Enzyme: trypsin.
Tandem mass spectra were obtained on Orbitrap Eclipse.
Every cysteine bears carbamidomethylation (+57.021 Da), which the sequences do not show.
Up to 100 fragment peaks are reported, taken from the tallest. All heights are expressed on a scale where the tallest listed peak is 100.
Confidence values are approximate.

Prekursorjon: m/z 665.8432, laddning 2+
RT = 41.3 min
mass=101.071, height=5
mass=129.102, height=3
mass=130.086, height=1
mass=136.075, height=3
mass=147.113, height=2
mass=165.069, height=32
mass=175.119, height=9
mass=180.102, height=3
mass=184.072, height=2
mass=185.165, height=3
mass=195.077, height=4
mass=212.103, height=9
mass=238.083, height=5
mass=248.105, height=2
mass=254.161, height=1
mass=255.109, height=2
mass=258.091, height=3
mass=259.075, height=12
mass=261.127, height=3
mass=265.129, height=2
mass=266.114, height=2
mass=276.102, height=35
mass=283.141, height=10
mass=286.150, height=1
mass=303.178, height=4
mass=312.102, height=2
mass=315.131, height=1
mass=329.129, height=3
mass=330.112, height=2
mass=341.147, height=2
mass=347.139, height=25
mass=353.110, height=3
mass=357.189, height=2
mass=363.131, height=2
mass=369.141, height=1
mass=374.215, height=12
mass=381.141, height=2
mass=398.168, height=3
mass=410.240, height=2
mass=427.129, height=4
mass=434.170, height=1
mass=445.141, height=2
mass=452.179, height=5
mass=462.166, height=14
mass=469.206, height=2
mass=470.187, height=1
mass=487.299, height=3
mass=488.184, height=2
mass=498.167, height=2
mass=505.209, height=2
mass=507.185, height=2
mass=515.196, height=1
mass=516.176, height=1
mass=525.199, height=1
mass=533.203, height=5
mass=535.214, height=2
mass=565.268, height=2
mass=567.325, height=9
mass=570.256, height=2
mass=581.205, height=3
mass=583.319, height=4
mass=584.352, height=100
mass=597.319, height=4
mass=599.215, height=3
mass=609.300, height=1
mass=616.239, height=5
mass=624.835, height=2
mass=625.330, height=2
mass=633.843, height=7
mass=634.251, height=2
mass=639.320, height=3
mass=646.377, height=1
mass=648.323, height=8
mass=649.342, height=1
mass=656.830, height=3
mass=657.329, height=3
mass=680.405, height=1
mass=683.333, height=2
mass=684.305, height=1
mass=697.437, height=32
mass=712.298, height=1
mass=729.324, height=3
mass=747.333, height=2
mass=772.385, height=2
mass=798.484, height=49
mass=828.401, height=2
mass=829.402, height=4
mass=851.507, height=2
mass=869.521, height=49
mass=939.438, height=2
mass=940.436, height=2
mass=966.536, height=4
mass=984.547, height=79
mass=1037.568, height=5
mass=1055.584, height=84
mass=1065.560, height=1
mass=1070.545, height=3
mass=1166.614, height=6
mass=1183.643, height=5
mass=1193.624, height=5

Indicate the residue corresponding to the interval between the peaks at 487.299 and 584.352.
Peak-to-peak difference 97.053; matches proline (P), residue mass 97.053.

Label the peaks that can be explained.
* 175.119 = y1 +R
* 303.178 = y2 +Q
* 374.215 = y3 +A
* 487.299 = y4 +I
* 584.352 = y5 +P
* 697.437 = y6 +L
* 798.484 = y7 +T
* 869.521 = y8 +A
* 984.547 = y9 +D
* 1055.584 = y10 +A
* 1183.643 = y11 +Q
* 276.102 = b2 +M(+15.99)Q
* 347.139 = b3 +A
* 462.166 = b4 +D
* 533.203 = b5 +A
* 634.251 = b6 +T
* 747.333 = b7 +L
* 286.150 = y2-NH3
* 357.189 = y3-NH3
* 567.325 = y5-NH3
* 680.405 = y6-NH3
* 851.507 = y8-H2O
* 966.536 = y9-H2O
* 1037.568 = y10-H2O
* 1166.614 = y11-NH3
* 583.319 = y11-H2O++
* 212.103 = b2-CH4SO
* 258.091 = b2-H2O
* 259.075 = b2-NH3
* 283.141 = b3-CH4SO
* 329.129 = b3-H2O
* 330.112 = b3-NH3
* 398.168 = b4-CH4SO
* 445.141 = b4-NH3
* 469.206 = b5-CH4SO
* 515.196 = b5-H2O
* 516.176 = b5-NH3
* 570.256 = b6-CH4SO
* 616.239 = b6-H2O
* 683.333 = b7-CH4SO
* 729.324 = b7-H2O
* 248.105 = a2
* 434.170 = a4
* 505.209 = a5
* 633.843 = precursor-CH4SO++
* 657.329 = precursor-NH3++
* 315.131 = internal QAD
* 410.240 = internal PIAQ
* 101.071 = imm. Q

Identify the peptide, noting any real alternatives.
M(+15.99)QADATLPIAQR
How sure: very strong, 99%

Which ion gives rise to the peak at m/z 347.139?
The ion b3 accounts for m/z 347.139: the first 3 residues (MQA), charge 1+.